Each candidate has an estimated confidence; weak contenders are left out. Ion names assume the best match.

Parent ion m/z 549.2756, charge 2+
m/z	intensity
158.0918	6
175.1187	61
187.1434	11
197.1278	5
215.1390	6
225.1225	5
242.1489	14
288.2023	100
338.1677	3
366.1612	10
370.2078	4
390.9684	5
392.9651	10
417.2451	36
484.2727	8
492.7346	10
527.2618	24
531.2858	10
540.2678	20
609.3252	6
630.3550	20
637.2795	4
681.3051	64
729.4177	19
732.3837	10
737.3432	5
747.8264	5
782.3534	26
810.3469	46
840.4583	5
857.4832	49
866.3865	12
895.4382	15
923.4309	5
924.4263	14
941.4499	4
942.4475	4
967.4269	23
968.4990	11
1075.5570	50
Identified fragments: [(158.09, "y(1)-NH3"), (175.12, "y(1)"), (187.14, "a(2)"), (197.13, "b(2)-H2O"), (215.14, "b(2)"), (288.20, "y(2)"), (338.17, "a(3)"), (366.16, "b(3)"), (417.25, "y(3)"), (492.73, "y(8)²⁺"), (540.27, "p-H2O²⁺"), (681.31, "b(6)"), (732.38, "y(6)"), (782.35, "a(7)"), (810.35, "b(7)"), (866.39, "y(7)-NH3"), (895.44, "a(8)"), (923.43, "b(8)"), (967.43, "y(8)-NH3")]
Call: ITEVTDELR + a sodium ion in place of a proton (+21.982 Da) (site open)
Confidence: 0.90
Measured neutral mass: 1096.537 Da

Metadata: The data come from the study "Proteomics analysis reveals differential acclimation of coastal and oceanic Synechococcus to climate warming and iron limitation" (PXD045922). Cells filtered onto 0.2 µm filters, proteins extracted in HEPES buffer and digested with trypsin on magnetic beads; nano reverse-phase C18 LC with 220 min gradient on Q Exactive, data-dependent top-15 MS/MS; spectral counting. Conditions of this sample: organism: Synechococcus sp; material: cells; medium: Aquil synthetic seawater. Enzyme used for proteolysis: trypsin. Measurements were performed with Q Exactive as the instrument.